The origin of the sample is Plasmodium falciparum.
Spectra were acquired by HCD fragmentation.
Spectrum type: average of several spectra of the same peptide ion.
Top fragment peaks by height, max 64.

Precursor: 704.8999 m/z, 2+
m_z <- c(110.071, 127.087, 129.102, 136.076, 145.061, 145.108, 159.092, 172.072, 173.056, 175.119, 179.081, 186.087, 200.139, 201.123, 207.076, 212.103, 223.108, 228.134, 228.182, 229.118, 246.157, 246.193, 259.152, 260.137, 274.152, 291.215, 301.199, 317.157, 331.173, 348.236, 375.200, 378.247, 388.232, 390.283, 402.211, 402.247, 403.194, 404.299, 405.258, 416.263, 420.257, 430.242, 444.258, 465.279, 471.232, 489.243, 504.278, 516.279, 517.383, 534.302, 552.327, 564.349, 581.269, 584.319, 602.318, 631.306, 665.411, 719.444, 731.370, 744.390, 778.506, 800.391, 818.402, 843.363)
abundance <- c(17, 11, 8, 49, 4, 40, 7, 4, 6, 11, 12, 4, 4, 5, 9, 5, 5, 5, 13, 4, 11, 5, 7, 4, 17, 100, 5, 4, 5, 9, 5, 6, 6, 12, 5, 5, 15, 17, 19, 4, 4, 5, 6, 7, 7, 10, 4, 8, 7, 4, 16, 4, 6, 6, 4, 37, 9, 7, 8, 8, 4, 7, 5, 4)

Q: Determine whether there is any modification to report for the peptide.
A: Yes, this peptide has an iTRAQ 4-plex tag on the N-terminus and an iTRAQ 4-plex tag on K9.

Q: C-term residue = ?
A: The residue is lysine (K).

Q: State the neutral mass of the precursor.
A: By the relation M = (m/z − 1.00728) × 2, M is 1407.785 Da.

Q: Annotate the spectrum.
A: 291.22 (y1 +K[+144.1021]), 405.26 (y2 +N), 552.33 (y3 +F), 665.41 (y4 +L), 274.15 (b1 +[+144.1021]-E), 403.19 (b2 +E), 516.28 (b3 +L), 631.31 (b4 +D), 744.39 (b5 +I), 388.23 (y2-NH3), 246.16 (a1), 375.20 (a2), 145.11 (whole tag)

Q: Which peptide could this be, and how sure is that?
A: [+144.1021]-EELDILFNK[+144.1021]
Probability: 99%